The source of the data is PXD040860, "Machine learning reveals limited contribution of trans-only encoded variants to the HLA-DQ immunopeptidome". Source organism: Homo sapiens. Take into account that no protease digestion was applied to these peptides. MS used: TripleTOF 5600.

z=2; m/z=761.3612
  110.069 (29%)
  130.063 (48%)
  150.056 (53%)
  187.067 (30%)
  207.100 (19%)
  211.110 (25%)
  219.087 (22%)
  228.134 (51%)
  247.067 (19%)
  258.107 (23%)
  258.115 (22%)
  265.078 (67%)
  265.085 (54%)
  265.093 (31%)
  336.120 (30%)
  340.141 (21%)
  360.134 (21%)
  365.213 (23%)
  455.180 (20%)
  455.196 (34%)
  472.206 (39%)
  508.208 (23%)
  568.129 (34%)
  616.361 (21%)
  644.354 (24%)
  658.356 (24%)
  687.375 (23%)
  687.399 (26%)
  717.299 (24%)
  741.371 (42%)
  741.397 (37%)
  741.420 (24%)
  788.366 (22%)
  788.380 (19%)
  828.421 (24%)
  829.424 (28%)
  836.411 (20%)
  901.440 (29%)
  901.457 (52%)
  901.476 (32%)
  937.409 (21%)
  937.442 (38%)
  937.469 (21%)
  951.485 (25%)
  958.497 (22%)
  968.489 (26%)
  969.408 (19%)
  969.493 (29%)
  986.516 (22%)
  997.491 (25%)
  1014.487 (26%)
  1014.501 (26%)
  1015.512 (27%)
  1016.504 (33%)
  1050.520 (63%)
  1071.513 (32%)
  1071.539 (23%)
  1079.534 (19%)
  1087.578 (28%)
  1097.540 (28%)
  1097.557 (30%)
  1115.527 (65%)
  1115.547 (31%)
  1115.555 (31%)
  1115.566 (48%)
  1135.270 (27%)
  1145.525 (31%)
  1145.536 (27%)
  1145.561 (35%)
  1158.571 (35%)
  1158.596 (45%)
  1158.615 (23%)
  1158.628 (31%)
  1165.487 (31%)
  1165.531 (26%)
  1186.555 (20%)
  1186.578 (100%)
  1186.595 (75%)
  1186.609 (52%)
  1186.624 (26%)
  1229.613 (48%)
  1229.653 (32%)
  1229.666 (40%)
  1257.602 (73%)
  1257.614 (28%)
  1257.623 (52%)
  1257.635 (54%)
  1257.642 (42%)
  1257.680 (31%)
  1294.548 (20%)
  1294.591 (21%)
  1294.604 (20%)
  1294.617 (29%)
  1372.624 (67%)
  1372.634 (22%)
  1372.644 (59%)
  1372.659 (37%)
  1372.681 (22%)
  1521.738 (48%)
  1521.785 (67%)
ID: LNEDLRSWTAADM, 99%
Molecular formula: C64H100N18O23S; Calculated monoisotopic mass: 1520.6929 Da; Explained intensity: 30%; Observed mass: 1520.708 Da
Fragment matches:
* 150.056 = y1
* 211.110 = b2-NH3
* 228.134 = b2
* 258.107 = AAD internal
* 265.085 = y2
* 336.120 = y3
* 455.180 = b4-NH3
* 472.206 = b4
* 508.208 = y5
* 741.397 = b6
* 828.421 = b7
* 937.409 = y8
* 986.516 = a8
* 997.491 = b8-NH3
* 1014.501 = b8
* 1015.512 = b8+i
* 1016.504 = b8+2i
* 1050.520 = y9
* 1097.540 = b9-H2O
* 1115.547 = b9
* 1158.596 = a10
* 1165.531 = y10
* 1186.578 = b10
* 1229.613 = a11
* 1257.623 = b11
* 1294.591 = y11
* 1372.644 = b12